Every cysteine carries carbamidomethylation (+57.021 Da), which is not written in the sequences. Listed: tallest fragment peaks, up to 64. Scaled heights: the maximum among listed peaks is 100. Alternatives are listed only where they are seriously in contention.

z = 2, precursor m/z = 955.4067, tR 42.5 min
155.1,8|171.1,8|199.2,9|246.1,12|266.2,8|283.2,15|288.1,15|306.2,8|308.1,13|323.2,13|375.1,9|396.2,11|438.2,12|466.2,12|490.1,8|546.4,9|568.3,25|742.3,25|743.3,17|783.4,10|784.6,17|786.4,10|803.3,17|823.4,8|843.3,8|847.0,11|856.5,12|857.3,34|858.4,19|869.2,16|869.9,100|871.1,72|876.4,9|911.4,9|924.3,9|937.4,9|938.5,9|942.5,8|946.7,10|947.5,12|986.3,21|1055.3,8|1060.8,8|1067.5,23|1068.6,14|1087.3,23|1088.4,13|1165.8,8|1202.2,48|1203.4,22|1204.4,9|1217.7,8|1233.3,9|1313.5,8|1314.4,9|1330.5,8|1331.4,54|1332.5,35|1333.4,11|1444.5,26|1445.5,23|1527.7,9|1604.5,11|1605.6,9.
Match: ASFCLEDTECEGDIQK(+8.01) - almost certain
Precursor mass error: +1.4 ppm
Matched intensity: 47%
Cleavages seen: 12 of 15
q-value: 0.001
Neutral mass: 1908.799 Da
Order not shown by the fragments: A1-S2, C10-E11, G12-D13
Peak labels:
155.1,8 <y1+>|171.1,8 <unassigned>|199.2,9 <unassigned>|246.1,12 <unassigned>|266.2,8 <y2-NH3+>|283.2,15 <y2+>|288.1,15 <b3-H2O+>|306.2,8 <b3+>|308.1,13 <unassigned>|323.2,13 <unassigned>|375.1,9 <unassigned>|396.2,11 <y3+>|438.2,12 <a4+>|466.2,12 <b4+>|490.1,8 <unassigned>|546.4,9 <unassigned>|568.3,25 <y5+>|742.3,25 <unassigned>|743.3,17 <unassigned>|783.4,10 <unassigned>|784.6,17 <unassigned>|786.4,10 <unassigned>|803.3,17 <unassigned>|823.4,8 <b7+>|843.3,8 <unassigned>|847.0,11 <unassigned>|856.5,12 <unassigned>|857.3,34 <y7+>|858.4,19 <y7+ iso1>|869.2,16 <unassigned>|869.9,100 <unassigned>|871.1,72 <unassigned>|876.4,9 <y14++>|911.4,9 <unassigned>|924.3,9 <b8+>|937.4,9 <unassigned>|938.5,9 <unassigned>|942.5,8 <unassigned>|946.7,10 <unassigned>|947.5,12 <unassigned>|986.3,21 <y8+>|1055.3,8 <unassigned>|1060.8,8 <unassigned>|1067.5,23 <unassigned>|1068.6,14 <unassigned>|1087.3,23 <y9+>|1088.4,13 <y9+ iso1>|1165.8,8 <unassigned>|1202.2,48 <y10+>|1203.4,22 <y10+ iso1>|1204.4,9 <unassigned>|1217.7,8 <unassigned>|1233.3,9 <unassigned>|1313.5,8 <y11-H2O+>|1314.4,9 <y11-NH3+ or a11+>|1330.5,8 <unassigned>|1331.4,54 <y11+>|1332.5,35 <y11+ iso1>|1333.4,11 <unassigned>|1444.5,26 <y12+>|1445.5,23 <y12+ iso1>|1527.7,9 <unassigned>|1604.5,11 <y13+>|1605.6,9 <y13+ iso1>.

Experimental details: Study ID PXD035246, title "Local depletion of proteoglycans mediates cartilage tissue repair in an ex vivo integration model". The sample derives from Sus scrofa domesticus. Experimental condition: material: articular cartilage explant; medium: SILAC DMEM with 10% dialyzed FBS, heavy arginine and lysine. Digestion of the proteins employed trypsin. Acquisition: HCD on Orbitrap Fusion Lumos. The fragment scans are low resolution (about ±0.5 m/z).